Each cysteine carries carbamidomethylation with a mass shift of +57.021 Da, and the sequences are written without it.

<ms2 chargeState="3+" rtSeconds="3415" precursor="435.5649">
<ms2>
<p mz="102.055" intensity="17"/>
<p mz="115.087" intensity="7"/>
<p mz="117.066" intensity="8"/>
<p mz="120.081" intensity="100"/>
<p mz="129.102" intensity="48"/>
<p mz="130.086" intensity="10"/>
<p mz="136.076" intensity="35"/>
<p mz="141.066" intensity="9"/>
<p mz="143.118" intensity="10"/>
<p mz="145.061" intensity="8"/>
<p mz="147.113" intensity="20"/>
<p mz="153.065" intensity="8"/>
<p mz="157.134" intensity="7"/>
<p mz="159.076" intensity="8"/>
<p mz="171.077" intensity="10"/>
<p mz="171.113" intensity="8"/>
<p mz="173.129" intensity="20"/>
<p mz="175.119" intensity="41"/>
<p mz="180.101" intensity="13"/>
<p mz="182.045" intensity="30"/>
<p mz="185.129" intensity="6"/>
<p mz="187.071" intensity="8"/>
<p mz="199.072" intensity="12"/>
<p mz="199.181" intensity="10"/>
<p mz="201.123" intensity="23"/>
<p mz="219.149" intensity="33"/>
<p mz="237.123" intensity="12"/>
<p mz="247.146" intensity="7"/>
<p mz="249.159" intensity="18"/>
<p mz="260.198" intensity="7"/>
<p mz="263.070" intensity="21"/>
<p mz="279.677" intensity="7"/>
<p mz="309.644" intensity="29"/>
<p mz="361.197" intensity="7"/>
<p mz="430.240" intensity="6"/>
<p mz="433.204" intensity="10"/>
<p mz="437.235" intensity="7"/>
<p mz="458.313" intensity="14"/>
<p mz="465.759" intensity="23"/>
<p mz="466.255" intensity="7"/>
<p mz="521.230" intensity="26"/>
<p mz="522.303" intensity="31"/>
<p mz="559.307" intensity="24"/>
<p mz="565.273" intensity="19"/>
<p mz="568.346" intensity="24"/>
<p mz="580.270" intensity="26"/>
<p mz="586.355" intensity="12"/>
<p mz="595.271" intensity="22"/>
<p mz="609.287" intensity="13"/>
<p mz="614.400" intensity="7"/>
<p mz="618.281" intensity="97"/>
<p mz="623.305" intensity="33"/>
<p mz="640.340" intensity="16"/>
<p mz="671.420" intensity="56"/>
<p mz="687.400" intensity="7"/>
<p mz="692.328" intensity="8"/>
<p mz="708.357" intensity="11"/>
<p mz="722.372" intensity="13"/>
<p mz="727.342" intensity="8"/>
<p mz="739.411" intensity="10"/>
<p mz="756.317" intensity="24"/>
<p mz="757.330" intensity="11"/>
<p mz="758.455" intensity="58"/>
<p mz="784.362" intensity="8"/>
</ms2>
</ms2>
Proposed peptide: KVGLSTTPCWR
Reliability: confident
PTMs: only the fixed ones
Theoretical neutral mass: 1303.6707 Da
Error: +1.7 ppm
Intensity explained: 19%
Neutral mass: 1303.673 Da
Fragment matches:
175.119 y1
361.197 y2
521.230 y3
618.281 y4
309.644 y4++
586.355 b6
687.400 b7
568.346 b6-H2O
Probably mixed in: SGFFEER, charge 2, m/z 436.20; its peaks: b2 145.061, y3 433.204, y4 580.270, y5 727.342, y6 784.362

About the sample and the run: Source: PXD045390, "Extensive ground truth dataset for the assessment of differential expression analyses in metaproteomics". Proteolysis was carried out with trypsin. Acquisition: HCD on Orbitrap Exploris 480.